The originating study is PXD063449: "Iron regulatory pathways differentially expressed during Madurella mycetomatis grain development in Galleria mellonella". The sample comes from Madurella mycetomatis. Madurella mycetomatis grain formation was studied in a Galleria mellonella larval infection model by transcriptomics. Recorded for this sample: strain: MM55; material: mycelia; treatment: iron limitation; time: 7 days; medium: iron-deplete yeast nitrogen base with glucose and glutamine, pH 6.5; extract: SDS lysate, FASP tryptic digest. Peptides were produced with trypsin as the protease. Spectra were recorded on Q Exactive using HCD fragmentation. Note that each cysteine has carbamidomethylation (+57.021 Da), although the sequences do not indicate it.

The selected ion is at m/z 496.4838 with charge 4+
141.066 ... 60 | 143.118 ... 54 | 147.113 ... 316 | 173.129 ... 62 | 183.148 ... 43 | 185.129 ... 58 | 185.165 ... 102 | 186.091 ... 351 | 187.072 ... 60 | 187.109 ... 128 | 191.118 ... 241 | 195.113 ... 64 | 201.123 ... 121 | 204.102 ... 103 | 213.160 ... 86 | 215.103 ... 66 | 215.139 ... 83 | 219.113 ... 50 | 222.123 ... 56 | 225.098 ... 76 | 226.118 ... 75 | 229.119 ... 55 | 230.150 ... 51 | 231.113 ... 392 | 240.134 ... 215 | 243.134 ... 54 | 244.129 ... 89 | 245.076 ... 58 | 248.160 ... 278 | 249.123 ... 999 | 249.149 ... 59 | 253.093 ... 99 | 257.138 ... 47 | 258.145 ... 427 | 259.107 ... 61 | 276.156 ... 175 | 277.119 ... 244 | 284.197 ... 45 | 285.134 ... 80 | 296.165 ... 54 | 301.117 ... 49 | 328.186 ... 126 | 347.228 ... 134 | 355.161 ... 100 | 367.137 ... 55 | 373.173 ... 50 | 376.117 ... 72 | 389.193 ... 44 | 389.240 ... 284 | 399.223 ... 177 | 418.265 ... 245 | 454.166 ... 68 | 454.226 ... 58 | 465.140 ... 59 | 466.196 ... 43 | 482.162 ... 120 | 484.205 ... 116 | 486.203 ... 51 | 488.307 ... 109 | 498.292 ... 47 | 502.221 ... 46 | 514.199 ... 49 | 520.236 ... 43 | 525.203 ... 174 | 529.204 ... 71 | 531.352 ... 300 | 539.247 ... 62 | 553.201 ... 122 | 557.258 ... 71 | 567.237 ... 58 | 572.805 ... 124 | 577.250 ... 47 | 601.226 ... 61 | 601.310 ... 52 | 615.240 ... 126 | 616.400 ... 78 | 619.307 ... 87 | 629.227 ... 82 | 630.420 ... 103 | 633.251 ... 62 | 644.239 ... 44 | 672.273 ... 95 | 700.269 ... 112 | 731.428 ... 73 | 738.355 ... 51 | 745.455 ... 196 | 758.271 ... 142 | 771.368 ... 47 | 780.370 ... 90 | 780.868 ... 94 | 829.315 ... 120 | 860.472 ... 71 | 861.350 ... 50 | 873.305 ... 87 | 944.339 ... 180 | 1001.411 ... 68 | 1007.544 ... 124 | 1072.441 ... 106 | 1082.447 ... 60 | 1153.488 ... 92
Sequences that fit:
1. FEFADNDHFEDKVLEK | 99%
Molecular formula: C90H127N21O30; Calculated monoisotopic mass: 1981.9058 Da; Precursor mass error: +0.2 ppm; Cleavages seen: 11 of 15; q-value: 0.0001; Order not fixed by the main ion series: F1-E2, A4-D7
Ion assignments: 249.123: a2; 258.145: y2-H2O; 147.113: y1; 389.240: y3; 277.119: b2; 276.156: y2; 572.805: y9^2+; 1007.544: y8; 482.162: internal-DNDH; 488.307: y4; 355.161: internal-EDK-H2O; 780.868: y13^2+ M+1; 780.370: y13^2+; 616.400: y5; 731.428: y6; 529.204: internal-DHFE; 860.472: y7; 259.107: b2-H2O; 367.137: internal-NDH; 373.173: internal-EDK; 301.117: internal-ADN; 771.368: y13-H2O^2+